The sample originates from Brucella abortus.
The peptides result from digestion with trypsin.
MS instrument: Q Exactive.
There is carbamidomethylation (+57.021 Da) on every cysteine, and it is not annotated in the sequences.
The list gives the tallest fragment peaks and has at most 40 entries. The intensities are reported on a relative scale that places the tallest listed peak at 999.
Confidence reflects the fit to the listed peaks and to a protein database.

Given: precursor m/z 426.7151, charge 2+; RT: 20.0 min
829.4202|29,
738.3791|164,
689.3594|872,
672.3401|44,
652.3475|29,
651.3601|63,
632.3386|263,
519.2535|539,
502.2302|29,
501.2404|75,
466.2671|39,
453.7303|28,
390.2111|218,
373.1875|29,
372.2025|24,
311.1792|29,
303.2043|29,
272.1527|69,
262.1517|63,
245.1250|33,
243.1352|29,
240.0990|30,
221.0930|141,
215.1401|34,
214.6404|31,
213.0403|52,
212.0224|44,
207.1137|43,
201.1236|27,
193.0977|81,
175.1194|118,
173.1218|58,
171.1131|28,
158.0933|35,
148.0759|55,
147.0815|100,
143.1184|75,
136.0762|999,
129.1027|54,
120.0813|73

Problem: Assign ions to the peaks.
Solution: 175.1194 -> y1 +R, 262.1517 -> y2 +S, 390.2111 -> y3 +Q, 519.2535 -> y4 +E, 632.3386 -> y5 +I, 689.3594 -> y6 +G, 221.0930 -> b2 +YG, 158.0933 -> y1-NH3, 245.1250 -> y2-NH3, 372.2025 -> y3-H2O, 373.1875 -> y3-NH3, 501.2404 -> y4-H2O, 502.2302 -> y4-NH3, 193.0977 -> a2, 143.1184 -> internal GI-CO, 171.1131 -> internal GI, 215.1401 -> internal IE-CO, 243.1352 -> internal IE, 136.0762 -> imm(Y)

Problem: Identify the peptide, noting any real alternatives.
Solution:
1. YGIEQSR | firm

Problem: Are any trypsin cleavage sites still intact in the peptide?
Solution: Missed cleavages: none.

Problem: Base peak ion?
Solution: At m/z 136.0762 the ion is imm(Y), which denotes the immonium ion of tyrosine.